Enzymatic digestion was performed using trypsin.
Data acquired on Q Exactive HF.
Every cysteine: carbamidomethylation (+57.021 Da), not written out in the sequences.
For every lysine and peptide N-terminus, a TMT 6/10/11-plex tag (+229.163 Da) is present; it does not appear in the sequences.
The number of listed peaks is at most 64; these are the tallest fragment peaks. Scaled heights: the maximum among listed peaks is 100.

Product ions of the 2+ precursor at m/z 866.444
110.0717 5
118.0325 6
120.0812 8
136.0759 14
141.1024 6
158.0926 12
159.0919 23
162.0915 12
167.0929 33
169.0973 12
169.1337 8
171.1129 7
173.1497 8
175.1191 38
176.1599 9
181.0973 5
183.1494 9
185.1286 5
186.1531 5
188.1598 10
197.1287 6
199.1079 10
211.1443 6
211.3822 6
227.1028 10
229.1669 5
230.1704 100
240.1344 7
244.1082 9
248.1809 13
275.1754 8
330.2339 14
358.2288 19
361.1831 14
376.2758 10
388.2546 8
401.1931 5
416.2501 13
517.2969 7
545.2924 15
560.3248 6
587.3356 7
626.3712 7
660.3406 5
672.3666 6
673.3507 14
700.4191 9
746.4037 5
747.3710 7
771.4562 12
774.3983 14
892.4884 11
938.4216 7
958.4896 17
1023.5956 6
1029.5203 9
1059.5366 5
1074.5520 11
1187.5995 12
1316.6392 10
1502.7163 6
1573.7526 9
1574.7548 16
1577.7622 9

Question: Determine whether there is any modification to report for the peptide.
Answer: Negative.

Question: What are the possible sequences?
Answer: {"WEQTPTGWVGWR": "confident"}

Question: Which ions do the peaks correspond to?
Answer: 158.0926 = y1-NH3, 159.0919 = imm W, 175.1191 = y1, 230.1704 = intact tag, 388.2546 = a1, 401.1931 = y3-NH3, 416.2501 = b1, 545.2924 = b2, 673.3507 = b3, 746.4037 = a4, 774.3983 = b4, 958.4896 = y8, 1029.5203 = b7, 1059.5366 = y9, 1187.5995 = y10, 1316.6392 = y11
Another precursor seems to contribute: ANTALALGTIASSSSPQQTAPILR, 3+, precursor 866.49. Ions: 587.3356 = b4, 700.4191 = b5, 771.4562 = b6, 1023.5956 = y9